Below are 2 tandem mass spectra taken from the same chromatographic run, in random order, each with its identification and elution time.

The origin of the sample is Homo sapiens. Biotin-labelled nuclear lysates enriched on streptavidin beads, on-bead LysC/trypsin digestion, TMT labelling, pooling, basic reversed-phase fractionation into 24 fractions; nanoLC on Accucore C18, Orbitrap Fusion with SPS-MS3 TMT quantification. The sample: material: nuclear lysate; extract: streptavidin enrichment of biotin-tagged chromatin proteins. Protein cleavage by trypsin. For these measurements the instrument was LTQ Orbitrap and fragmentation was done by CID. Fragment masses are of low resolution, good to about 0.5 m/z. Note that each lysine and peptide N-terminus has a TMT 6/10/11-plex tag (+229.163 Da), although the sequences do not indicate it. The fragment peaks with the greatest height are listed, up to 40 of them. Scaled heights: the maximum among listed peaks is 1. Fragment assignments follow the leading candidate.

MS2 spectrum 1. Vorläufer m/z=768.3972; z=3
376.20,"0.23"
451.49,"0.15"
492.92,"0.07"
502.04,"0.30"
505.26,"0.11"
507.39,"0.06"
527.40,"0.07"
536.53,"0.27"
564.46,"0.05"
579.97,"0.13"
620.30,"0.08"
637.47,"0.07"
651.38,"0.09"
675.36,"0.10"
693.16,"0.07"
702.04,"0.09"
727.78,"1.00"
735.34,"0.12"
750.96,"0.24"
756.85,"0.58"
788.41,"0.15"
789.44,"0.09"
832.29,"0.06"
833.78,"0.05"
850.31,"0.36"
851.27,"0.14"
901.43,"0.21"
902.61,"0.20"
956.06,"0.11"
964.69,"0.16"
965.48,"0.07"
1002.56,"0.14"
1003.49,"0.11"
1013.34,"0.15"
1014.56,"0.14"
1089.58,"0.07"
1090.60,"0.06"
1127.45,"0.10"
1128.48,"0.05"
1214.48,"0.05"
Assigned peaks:
| m/z | ion |
|---|---|
| 376.20 | y1 |
| 505.26 | y2 |
| 507.39 | y6++ |
| 536.53 | b8-H2O++ |
| 564.46 | y7++ |
| 579.97 | b9-H2O++ |
| 620.30 | y3 |
| 651.38 | y9++ |
| 675.36 | b4 |
| 702.04 | y10++ |
| 727.78 | b11++ |
| 735.34 | y4 |
| 788.41 | b5 |
| 789.44 | b5 M+1 |
| 832.29 | y5-H2O |
| 850.31 | y5 |
| 851.27 | y5 M+1 |
| 901.43 | b6 |
| 964.69 | b15++ |
| 1002.56 | b7 |
| 1013.34 | y6 |
| 1089.58 | b8 |
| 1090.60 | b8 M+1 |
| 1127.45 | y7 |
| 1128.48 | y7 M+1 |
| 1214.48 | y8 |
Suggested sequence: IFGQLLTSSNYDDDEK
Confidence: very high, 99%
Lower-ranked matches: none found
Retention time: 70.2 min

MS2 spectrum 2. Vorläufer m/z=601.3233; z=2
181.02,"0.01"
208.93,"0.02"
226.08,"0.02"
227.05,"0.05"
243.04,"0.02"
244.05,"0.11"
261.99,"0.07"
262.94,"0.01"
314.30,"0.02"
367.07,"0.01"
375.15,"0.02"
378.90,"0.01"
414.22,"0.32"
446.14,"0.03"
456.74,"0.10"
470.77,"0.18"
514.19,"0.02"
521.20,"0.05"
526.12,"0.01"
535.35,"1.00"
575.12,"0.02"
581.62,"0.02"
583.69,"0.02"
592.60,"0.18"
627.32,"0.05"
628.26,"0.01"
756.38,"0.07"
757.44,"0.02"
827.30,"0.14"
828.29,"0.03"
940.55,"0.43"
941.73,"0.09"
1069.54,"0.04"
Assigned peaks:
| m/z | ion |
|---|---|
| 244.05 | y2-H2O |
| 261.99 | y2 |
| 375.15 | y3 |
| 414.22 | b5++ |
| 446.14 | y4 |
| 470.77 | b6++ |
| 535.35 | b7++ |
| 592.60 | parent-H2O++ |
| 627.32 | b3 |
| 628.26 | b3 M+1 |
| 756.38 | b4 |
| 757.44 | b4 M+1 |
| 827.30 | b5 |
| 828.29 | b5 M+1 |
| 940.55 | b6 |
| 941.73 | b6 M+1 |
| 1069.54 | b7 |
Suggested sequence: HFLEAIEN
Confidence: very high, 99%
Lower-ranked matches: none found
Retention time: 34.7 min